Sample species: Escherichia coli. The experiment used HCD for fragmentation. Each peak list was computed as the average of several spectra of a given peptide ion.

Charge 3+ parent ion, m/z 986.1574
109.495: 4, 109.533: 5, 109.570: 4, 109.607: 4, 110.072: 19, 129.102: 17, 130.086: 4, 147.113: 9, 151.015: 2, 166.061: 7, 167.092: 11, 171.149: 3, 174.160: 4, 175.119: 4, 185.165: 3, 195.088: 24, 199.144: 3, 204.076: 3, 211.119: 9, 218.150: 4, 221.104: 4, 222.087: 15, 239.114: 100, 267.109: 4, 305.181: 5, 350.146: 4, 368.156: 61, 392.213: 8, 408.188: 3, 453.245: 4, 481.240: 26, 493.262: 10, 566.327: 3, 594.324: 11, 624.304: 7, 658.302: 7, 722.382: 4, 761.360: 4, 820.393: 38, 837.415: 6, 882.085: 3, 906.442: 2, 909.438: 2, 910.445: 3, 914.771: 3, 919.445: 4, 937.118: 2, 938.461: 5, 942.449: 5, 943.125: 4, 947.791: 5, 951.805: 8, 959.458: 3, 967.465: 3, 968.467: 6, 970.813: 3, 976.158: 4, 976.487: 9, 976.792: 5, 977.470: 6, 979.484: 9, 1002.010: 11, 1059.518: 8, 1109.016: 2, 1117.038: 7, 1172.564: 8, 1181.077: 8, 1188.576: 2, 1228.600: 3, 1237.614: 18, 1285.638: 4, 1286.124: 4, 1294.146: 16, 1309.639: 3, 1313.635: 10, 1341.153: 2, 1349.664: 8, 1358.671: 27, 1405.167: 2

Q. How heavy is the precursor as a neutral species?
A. 2955.450 Da, obtained as 3 × (m/z − 1.00728).

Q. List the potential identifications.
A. THEILQDDKKCELIVVIDCHMTSSAK
Reliability: very strong

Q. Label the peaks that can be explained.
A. b2 239.114 | b3 368.156 | b4 481.240 | H immonium 110.072 | y1-H2O 129.102 | b5 594.324 | y5 493.262 | a2 211.119 | y1 147.113 | y4 392.213 | y6 624.304 | b7 837.415 | y3 305.181 | y2 218.150 | b6 722.382 | b3-H2O 350.146 | y1-NH3 130.086 | a4 453.245 | int HE 267.109 | y7 761.360 | b2-H2O 221.104 | int VV 199.144 | int VV-CO 171.149 | a5 566.327

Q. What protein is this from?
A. Dimethyl sulfoxide reductase DmsA (dmsA, P18775), residues 496 to 521.

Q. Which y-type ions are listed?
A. y1, y2, y3, y4, y5, y6 and y7.

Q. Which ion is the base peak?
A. The signal at m/z 239.114 is annotated b2: the first 2 residues (TH), charge 1+.

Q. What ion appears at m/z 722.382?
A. The signal at m/z 722.382 corresponds to b6, namely the first 6 residues (THEILQ), charge 1+.